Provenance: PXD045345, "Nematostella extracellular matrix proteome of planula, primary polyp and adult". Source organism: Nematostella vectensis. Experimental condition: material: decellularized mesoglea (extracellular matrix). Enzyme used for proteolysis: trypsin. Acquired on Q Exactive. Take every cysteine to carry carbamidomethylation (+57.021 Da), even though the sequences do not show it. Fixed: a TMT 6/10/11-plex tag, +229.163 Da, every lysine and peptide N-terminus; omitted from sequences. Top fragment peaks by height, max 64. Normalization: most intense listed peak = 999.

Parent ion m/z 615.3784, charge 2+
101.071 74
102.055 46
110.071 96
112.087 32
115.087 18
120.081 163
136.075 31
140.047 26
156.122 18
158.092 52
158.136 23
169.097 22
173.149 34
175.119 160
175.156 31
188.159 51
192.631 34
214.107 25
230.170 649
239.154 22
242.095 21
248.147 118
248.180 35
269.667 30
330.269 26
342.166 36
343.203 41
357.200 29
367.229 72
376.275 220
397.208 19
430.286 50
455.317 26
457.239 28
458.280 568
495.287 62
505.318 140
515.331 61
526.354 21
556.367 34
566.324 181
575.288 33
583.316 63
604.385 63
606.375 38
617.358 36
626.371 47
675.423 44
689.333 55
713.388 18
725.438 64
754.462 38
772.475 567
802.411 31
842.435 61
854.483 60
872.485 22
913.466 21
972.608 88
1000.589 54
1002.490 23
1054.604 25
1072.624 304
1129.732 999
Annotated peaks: 376.275 -> y1+, 505.318 -> y2+, 675.423 -> y4+, 772.475 -> y5+, 458.280 -> b2+, 725.438 -> b5+, 854.483 -> b6+, 754.462 -> y5-H2O+, 430.286 -> a2+, 606.375 -> p-H2O++, 397.208 -> PGLE internal, 102.055 -> imm. E, 230.170 -> cleaved tag
Top hit: DIPGLEK, probability 90%
Modified residues: only the fixed ones; Calculated monoisotopic mass: 1228.7433 Da; Explained intensity: 41%; Cleavages seen: 4 of 6; Residues the ladder does not order: D1-I2, G4-L5